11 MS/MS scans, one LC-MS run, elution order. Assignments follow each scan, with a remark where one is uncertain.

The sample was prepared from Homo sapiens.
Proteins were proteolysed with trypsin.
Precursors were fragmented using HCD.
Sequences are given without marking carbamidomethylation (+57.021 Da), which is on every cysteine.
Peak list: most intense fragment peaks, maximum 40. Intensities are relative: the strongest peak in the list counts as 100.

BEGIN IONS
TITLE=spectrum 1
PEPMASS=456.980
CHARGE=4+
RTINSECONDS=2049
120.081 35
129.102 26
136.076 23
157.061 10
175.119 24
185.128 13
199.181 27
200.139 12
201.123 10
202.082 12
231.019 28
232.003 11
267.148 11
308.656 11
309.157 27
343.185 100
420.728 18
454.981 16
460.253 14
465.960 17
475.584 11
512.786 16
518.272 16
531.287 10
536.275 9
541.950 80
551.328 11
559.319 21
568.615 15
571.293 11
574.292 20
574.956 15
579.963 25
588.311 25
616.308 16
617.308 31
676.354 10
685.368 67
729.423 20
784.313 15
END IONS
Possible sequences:
#1 SNAQ[+0.9840]RQDIAFAYQRR (tentative)
#2 SNAQRQ[+0.9840]DIAFAYQRR (speculative)
#3 SNAQRQDIAFAYQRR selected as M+1 (speculative)
#4 SN[+0.9840]AQRQDIAFAYQRR (speculative)
Annotation under the best match:
m/z 120.081: imm F
m/z 136.076: imm Y
m/z 175.119: y1
m/z 202.082: b2
m/z 420.728: y6(2+)
m/z 512.786: y8(2+)
m/z 518.272: y12(3+)
m/z 541.950: y13(3+)
m/z 579.963: y14(3+)
m/z 676.354: y5-NH3

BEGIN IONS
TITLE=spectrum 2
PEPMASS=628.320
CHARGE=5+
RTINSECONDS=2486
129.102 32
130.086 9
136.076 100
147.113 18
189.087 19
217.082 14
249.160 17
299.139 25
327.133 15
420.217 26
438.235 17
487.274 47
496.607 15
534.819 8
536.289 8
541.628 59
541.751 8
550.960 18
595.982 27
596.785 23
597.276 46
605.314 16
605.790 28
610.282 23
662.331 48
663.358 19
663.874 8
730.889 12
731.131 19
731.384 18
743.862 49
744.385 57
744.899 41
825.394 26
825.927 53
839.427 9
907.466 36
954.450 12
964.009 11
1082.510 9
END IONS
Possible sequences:
#1 SEFKRKYGKSLYYYIQQDTKGDYQK selected as M+1 (good)
Formula: C144H214N36O43
Annotation:
m/z 129.102: y1-H2O
m/z 130.086: y1-NH3
m/z 136.076: imm Y
m/z 147.113: y1
m/z 189.087: a2
m/z 217.082: b2
m/z 299.139: YY-CO internal
m/z 327.133: YY internal
m/z 420.217: y7(2+)
m/z 438.235: y3
m/z 496.607: b12(3+)
m/z 550.960: b13(3+)
m/z 596.785: y10-H2O(2+)
m/z 597.276: y10-NH3(2+)
m/z 605.314: b14(3+)
m/z 605.790: y10(2+)
m/z 610.282: y5
m/z 662.331: y11(2+)
m/z 743.862: y12(2+)
m/z 825.394: y13(2+)
m/z 839.427: y7
m/z 907.466: b14(2+)
m/z 954.450: y8
m/z 964.009: b15(2+)
m/z 1082.510: y9

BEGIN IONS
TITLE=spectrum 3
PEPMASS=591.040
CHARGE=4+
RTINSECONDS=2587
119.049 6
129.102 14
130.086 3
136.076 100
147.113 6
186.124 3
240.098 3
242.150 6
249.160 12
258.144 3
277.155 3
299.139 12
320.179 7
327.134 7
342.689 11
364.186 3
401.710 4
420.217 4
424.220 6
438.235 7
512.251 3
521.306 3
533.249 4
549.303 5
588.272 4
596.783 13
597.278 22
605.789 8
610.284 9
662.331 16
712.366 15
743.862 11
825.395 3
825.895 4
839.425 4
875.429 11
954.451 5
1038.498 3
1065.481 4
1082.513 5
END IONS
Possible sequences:
#1 YGKSLYYYIQQDTKGDYQK (firm)
Formula: C109H157N25O34
Annotation:
m/z 129.102: y1-H2O
m/z 130.086: y1-NH3
m/z 136.076: imm Y
m/z 147.113: y1
m/z 186.124: GK internal
m/z 242.150: IQ internal
m/z 249.160: LY-CO internal
m/z 258.144: y2-NH3
m/z 277.155: LY internal
m/z 299.139: YY-CO internal
m/z 327.134: YY internal
m/z 364.186: SLY internal
m/z 420.217: y7(2+)
m/z 438.235: y3
m/z 521.306: a5
m/z 533.249: y9-NH3(2+)
m/z 549.303: b5
m/z 596.783: y10-H2O(2+)
m/z 597.278: y10-NH3(2+)
m/z 605.789: y10(2+)
m/z 610.284: y5
m/z 662.331: y11(2+)
m/z 712.366: b6
m/z 743.862: y12(2+)
m/z 825.395: y13(2+)
m/z 825.895: y13(2+) isotope
m/z 839.425: y7
m/z 875.429: b7
m/z 954.451: y8
m/z 1038.498: b8
m/z 1065.481: y9-NH3
m/z 1082.513: y9

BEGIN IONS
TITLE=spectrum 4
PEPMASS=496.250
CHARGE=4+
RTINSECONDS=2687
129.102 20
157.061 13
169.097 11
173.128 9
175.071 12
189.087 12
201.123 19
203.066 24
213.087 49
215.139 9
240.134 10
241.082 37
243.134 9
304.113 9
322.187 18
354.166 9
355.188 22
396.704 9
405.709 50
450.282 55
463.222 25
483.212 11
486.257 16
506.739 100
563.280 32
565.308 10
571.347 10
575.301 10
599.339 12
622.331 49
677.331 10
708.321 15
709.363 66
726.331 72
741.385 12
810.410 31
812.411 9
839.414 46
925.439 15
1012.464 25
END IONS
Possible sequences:
#1 [+42.0106]-TDLEKDIISDTSGDFRK (firm)
Formula: C84H136N22O33
Annotation:
m/z 129.102: y1-H2O
m/z 173.128: IS-CO internal
m/z 175.071: SD-CO internal
m/z 189.087: TS internal
m/z 201.123: IS internal
m/z 203.066: SD internal
m/z 215.139: LE-CO internal
m/z 241.082: b2-H2O
m/z 243.134: LE internal
m/z 304.113: SDT internal
m/z 354.166: b3-H2O
m/z 355.188: y6(2+)
m/z 396.704: y7-H2O(2+)
m/z 405.709: y7(2+)
m/z 450.282: y3
m/z 463.222: y8(2+)
m/z 483.212: b4-H2O
m/z 486.257: DLEK internal
m/z 506.739: y9(2+)
m/z 563.280: y10(2+)
m/z 565.308: y4
m/z 575.301: y15(3+)
m/z 622.331: y5
m/z 677.331: y12(2+)
m/z 709.363: y6
m/z 726.331: b6-H2O
m/z 741.385: y13(2+)
m/z 810.410: y7
m/z 839.414: b7-H2O
m/z 925.439: y8
m/z 1012.464: y9

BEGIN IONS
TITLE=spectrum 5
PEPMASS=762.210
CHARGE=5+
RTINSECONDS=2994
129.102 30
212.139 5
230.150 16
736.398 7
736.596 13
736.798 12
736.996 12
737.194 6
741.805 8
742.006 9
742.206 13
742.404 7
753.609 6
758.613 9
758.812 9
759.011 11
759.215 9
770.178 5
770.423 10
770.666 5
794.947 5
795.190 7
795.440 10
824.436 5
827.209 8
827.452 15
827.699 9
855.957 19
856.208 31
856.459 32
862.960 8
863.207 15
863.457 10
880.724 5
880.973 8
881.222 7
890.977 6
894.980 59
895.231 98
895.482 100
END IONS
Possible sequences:
#1 TKGVDEVTIVNILTN[+0.9840]RSNAQRQDIAFAYQRRTK (speculative)
#2 TKGVDEVTIVN[+0.9840]ILTNRSNAQRQDIAFAYQRRTK (speculative)
#3 TKGVDEVTIVNILTNRSN[+0.9840]AQRQDIAFAYQRRTK (speculative)
#4 TKGVDEVTIVNILTNRSNAQRQ[+0.9840]DIAFAYQRRTK (speculative)
Annotation under the best match:
m/z 129.102: y1-H2O
m/z 212.139: b2-H2O
m/z 230.150: b2
m/z 742.006: y32(5+)
m/z 742.206: y32(5+) isotope
m/z 742.404: y32(5+) 2nd isotope
m/z 758.613: precursor-H2O(5+)
m/z 758.812: precursor-NH3(5+)
m/z 759.011: precursor-NH3(5+) isotope
m/z 759.215: precursor-NH3(5+) 2nd isotope
m/z 890.977: y14(2+)

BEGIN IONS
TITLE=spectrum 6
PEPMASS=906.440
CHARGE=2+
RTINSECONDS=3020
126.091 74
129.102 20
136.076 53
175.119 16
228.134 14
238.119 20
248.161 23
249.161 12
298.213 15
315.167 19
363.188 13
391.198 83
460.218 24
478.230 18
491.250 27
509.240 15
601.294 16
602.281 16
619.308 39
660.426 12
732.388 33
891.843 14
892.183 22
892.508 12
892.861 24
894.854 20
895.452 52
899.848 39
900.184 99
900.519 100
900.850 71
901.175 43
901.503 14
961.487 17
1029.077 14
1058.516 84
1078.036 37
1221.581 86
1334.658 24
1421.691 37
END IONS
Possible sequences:
#1 [+42.0106]-YGKSLYYYIQQDTK (fair)
#2 YGK[+42.0106]SLYYYIQQDTK (speculative)
Annotation under the best match:
m/z 129.102: y1-H2O
m/z 136.076: imm Y
m/z 248.161: y2
m/z 363.188: y3
m/z 391.198: b3
m/z 460.218: b4-H2O
m/z 478.230: b4
m/z 491.250: y4
m/z 601.294: y5-H2O
m/z 602.281: y5-NH3
m/z 619.308: y5
m/z 732.388: y6
m/z 895.452: y7
m/z 1058.516: y8
m/z 1221.581: y9
m/z 1334.658: y10
m/z 1421.691: y11

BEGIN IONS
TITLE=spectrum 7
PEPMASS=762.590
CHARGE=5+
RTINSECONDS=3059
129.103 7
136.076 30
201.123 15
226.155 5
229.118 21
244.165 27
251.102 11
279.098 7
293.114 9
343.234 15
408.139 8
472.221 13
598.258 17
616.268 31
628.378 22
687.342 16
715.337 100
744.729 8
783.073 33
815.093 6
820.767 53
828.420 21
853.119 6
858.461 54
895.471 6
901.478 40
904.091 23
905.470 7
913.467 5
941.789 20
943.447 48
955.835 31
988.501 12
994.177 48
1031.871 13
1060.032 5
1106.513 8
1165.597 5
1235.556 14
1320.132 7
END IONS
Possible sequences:
#1 RAEDGSVIDYELIDQDARDLYDAGVKRKGTDVPK selected as M+1 (good)
Formula: C163H263N47O58
Annotation:
m/z 129.103: y1-H2O
m/z 136.076: imm Y
m/z 201.123: ID-CO internal
m/z 226.155: y2-H2O
m/z 229.118: ID internal
m/z 244.165: y2
m/z 251.102: DY-CO internal
m/z 279.098: DY internal
m/z 293.114: YE internal
m/z 343.234: y3
m/z 408.139: DYE internal
m/z 472.221: b4
m/z 598.258: b6-H2O
m/z 616.268: b6
m/z 628.378: y12(2+)
m/z 687.342: a7
m/z 715.337: b7
m/z 744.729: y20(3+)
m/z 783.073: y21(3+)
m/z 820.767: y22(3+)
m/z 828.420: b8
m/z 858.461: y23(3+)
m/z 901.478: y24(3+)
m/z 943.447: b9
m/z 955.835: y25(3+)
m/z 994.177: y26(3+)
m/z 1031.871: y27(3+)
m/z 1106.513: b10
m/z 1165.597: y21-NH3(2+)
m/z 1235.556: b11

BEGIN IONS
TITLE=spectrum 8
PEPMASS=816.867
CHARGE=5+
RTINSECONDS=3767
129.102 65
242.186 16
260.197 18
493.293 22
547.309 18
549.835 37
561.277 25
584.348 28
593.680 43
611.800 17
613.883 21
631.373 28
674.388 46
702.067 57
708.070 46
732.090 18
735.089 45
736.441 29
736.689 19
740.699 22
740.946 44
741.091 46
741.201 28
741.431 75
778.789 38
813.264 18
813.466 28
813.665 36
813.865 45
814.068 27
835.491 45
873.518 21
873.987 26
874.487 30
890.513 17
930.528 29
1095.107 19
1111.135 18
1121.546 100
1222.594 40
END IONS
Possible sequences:
#1 RTKKELASALKSALSGHLETVILGLLKTPAQYDASELK (good)
Formula: C182H311N49O56
Annotation:
m/z 129.102: y1-H2O
m/z 242.186: y2-H2O
m/z 260.197: y2
m/z 493.293: b9(2+)
m/z 547.309: y5
m/z 549.835: b10(2+)
m/z 561.277: y10(2+)
m/z 593.680: b17(3+)
m/z 611.800: y11(2+)
m/z 613.883: b11(2+)
m/z 631.373: b18(3+)
m/z 674.388: b19(3+)
m/z 708.070: b20(3+)
m/z 740.946: b14-NH3(2+)
m/z 741.091: b21(3+)
m/z 741.431: b21(3+) isotope
m/z 778.789: b22(3+)
m/z 813.264: precursor-H2O(5+)
m/z 813.466: precursor-NH3(5+)
m/z 813.665: precursor-NH3(5+) isotope
m/z 813.865: precursor-NH3(5+) 2nd isotope
m/z 814.068: precursor-NH3(5+) 3rd isotope
m/z 835.491: b24(3+)
m/z 873.987: y16(2+)
m/z 874.487: y16(2+) isotope
m/z 930.528: y17(2+)
m/z 1095.107: y20(2+)
m/z 1111.135: b21(2+)
m/z 1121.546: y10
m/z 1222.594: y11

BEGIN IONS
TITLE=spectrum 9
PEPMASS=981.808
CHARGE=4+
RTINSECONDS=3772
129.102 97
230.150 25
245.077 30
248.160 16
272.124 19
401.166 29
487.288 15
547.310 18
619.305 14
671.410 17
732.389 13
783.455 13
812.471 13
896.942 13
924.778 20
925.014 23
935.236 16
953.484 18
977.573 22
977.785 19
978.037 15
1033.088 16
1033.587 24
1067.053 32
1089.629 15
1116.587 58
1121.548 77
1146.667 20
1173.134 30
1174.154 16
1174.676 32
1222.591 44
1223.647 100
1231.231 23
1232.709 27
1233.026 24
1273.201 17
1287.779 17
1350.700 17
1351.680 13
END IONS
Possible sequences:
#1 TKKELASALKSALSGHLETVILGLLKTPAQYDASELK (good)
Formula: C176H299N45O55
Annotation:
m/z 129.102: y1-H2O
m/z 230.150: b2
m/z 487.288: b4
m/z 547.310: y5
m/z 671.410: b6
m/z 732.389: y13(2+)
m/z 783.455: b23(3+)
m/z 935.236: b27(3+)
m/z 1033.088: b20(2+)
m/z 1033.587: b20(2+) isotope
m/z 1089.629: b21(2+)
m/z 1121.548: y10
m/z 1146.667: y33(3+)
m/z 1174.676: b23(2+)
m/z 1222.591: y11
m/z 1231.231: b24(2+)
m/z 1287.779: b25(2+)
m/z 1350.700: y12

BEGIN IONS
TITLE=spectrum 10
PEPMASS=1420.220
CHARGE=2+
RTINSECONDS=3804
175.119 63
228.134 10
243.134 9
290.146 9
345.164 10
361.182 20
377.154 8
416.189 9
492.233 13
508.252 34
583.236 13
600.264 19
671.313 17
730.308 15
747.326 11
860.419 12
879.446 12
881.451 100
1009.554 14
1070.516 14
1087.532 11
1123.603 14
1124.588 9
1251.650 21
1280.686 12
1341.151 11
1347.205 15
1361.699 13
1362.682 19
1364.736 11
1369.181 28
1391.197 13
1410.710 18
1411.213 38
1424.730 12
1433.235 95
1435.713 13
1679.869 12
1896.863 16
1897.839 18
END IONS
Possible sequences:
#1 GDLENAFLNLVQCIQNKPLYFADR selected as M+1 (good)
Formula: C127H196N34O38S
Annotation:
m/z 175.119: y1
m/z 228.134: LN internal
m/z 243.134: LE internal
m/z 290.146: y2
m/z 361.182: y3
m/z 508.252: y4
m/z 583.236: b6-NH3
m/z 600.264: b6
m/z 671.313: y5
m/z 730.308: b7-NH3
m/z 747.326: b7
m/z 860.419: b8
m/z 881.451: y7
m/z 1009.554: y8
m/z 1070.516: b10-NH3
m/z 1087.532: b10
m/z 1123.603: y9
m/z 1251.650: y10
m/z 1364.736: y11
m/z 1391.197: y23(2+)
m/z 1410.710: precursor-H2O(2+)
m/z 1411.213: precursor-NH3(2+)

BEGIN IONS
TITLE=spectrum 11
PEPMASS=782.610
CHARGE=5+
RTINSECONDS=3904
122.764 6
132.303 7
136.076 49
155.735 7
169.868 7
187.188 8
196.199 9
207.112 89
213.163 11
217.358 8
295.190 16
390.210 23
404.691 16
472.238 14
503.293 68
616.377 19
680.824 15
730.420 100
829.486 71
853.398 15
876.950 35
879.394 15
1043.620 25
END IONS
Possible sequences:
#1 AYTNFDAERDALN[+0.9840]IETAIKTKGVDEVTIVNILTNR (speculative)
#2 AYTN[+0.9840]FDAERDALNIETAIKTKGVDEVTIVNILTNR (speculative)
Annotation under the best match:
m/z 136.076: imm Y
m/z 207.112: a2
m/z 390.210: y3
m/z 503.293: y4
m/z 616.377: y5
m/z 730.420: y6
m/z 829.486: y7
m/z 1043.620: y9